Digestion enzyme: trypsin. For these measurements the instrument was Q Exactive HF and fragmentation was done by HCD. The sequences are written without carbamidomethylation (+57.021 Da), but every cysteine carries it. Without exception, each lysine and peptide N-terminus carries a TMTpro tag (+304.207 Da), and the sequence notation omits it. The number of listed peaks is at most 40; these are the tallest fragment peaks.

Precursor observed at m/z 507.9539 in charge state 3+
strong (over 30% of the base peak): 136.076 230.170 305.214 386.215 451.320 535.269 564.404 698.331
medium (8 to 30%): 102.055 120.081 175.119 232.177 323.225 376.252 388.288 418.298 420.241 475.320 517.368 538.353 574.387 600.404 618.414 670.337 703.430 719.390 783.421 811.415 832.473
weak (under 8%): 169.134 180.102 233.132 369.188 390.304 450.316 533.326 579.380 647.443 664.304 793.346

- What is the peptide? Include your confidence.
  DDYLM(ox)IK
Estimated confidence: 99%

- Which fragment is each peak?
  Y immonium 136.076, tag ion 305.214, b1 420.241, y1 451.320, b2 535.269, y2 564.404, y3-CH4SO 647.443, a3 670.337, b3 698.331, a4 783.421, b4 811.415
Likely interfering peptide: IVTIEYDPNR/3 at m/z 508.62, with y1 175.119, y3 386.215, b2 517.368, b3 618.414, y5 664.304, y6 793.346